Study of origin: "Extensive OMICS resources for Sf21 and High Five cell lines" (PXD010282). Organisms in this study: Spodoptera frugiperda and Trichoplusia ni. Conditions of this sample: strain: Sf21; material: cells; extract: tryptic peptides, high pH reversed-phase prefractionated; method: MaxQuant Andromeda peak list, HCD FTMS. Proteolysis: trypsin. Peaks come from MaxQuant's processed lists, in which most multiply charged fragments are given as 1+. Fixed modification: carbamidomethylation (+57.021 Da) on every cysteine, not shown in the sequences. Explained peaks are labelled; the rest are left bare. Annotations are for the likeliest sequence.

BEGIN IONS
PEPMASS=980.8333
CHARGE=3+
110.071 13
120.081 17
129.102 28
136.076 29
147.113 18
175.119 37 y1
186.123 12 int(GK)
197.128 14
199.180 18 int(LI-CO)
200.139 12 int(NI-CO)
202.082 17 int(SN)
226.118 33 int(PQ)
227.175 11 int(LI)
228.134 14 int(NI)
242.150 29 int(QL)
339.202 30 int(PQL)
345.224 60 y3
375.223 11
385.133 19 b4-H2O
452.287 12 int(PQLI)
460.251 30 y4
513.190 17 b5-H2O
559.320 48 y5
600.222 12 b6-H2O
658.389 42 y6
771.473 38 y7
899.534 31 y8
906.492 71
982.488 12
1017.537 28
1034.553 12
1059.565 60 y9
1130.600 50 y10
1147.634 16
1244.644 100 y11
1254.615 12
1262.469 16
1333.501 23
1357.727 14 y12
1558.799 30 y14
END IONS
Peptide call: EGTDQSQGKPQLISNINACQLVVDAVR
How sure: very likely
Other candidates: n/a
Molecular formula: C122H206N38O44S
Precursor error: +0.3 ppm
Intensity explained: 71%
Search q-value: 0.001
Neutral mass: 2939.478 Da
Residues the ladder does not order: E1-I13, S14-N15, A25-V26